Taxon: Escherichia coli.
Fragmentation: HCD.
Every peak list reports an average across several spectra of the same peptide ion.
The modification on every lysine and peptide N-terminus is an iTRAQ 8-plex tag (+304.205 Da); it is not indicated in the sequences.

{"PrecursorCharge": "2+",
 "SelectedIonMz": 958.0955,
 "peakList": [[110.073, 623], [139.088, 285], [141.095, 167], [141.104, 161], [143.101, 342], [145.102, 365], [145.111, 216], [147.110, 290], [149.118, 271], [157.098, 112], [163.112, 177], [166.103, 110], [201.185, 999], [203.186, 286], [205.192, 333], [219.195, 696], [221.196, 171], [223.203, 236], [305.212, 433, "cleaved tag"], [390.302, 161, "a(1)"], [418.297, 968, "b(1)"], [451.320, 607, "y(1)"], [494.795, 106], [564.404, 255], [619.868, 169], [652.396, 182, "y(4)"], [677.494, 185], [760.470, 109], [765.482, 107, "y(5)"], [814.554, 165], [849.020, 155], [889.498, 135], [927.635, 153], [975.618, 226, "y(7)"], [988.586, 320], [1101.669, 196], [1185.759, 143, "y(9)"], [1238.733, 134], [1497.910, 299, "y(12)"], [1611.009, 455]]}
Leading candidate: LPSQPLPIIGSGK
Est. probability: 0.99
Modified residues: only the fixed ones; Chemical formula: C74[13C]14H151N21[15N]2O23; Backbone bonds with an ion: 6 of 12; Protein's organism: Escherichia coli